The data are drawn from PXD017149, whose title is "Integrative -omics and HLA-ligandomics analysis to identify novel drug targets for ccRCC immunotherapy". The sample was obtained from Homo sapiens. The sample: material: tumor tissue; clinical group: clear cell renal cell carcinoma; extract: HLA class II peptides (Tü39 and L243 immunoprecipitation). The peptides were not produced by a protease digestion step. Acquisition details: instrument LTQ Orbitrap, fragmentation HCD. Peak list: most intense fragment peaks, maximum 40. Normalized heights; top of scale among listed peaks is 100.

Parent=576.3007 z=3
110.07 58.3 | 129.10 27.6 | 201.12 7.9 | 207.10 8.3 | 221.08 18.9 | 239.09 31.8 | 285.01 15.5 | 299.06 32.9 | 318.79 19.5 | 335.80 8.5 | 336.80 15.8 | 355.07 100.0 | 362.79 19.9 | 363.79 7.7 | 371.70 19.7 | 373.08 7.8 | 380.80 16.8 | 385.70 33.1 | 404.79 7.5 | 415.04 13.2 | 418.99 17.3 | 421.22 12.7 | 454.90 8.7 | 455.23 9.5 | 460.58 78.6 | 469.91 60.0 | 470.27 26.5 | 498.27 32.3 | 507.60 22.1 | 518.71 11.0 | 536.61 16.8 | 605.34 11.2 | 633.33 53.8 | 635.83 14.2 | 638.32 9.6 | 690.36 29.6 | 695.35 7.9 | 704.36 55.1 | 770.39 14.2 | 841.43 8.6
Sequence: RLAEYHAKATEHLST (prob. 0.99)
Chemical formula: C75H119N23O24; Calculated monoisotopic mass: 1725.8798 Da; Precursor mass error: +0.3 ppm; Explained intensity: 31%; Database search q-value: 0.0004; Protein: Apolipoprotein A-I (APOA1, P02647); Measured neutral mass: 1725.880 Da
Fragment annotation:
110.07 58.3 = imm H | 129.10 27.6 = n/a | 201.12 7.9 = n/a | 207.10 8.3 = y(2) | 221.08 18.9 = n/a | 239.09 31.8 = n/a | 285.01 15.5 = n/a | 299.06 32.9 = n/a | 318.79 19.5 = n/a | 335.80 8.5 = n/a | 336.80 15.8 = n/a | 355.07 100.0 = n/a | 362.79 19.9 = n/a | 363.79 7.7 = n/a | 371.70 19.7 = n/a | 373.08 7.8 = n/a | 380.80 16.8 = n/a | 385.70 33.1 = b(6)++ | 404.79 7.5 = n/a | 415.04 13.2 = n/a | 418.99 17.3 = n/a | 421.22 12.7 = b(7)++ | 454.90 8.7 = n/a | 455.23 9.5 = n/a | 460.58 78.6 = n/a | 469.91 60.0 = n/a | 470.27 26.5 = b(4) | 498.27 32.3 = n/a | 507.60 22.1 = n/a | 518.71 11.0 = n/a | 536.61 16.8 = n/a | 605.34 11.2 = a(5) | 633.33 53.8 = b(5) | 635.83 14.2 = b(11)++ | 638.32 9.6 = n/a | 690.36 29.6 = n/a | 695.35 7.9 = b(12)-H2O++ | 704.36 55.1 = b(12)++ | 770.39 14.2 = b(6) | 841.43 8.6 = b(7)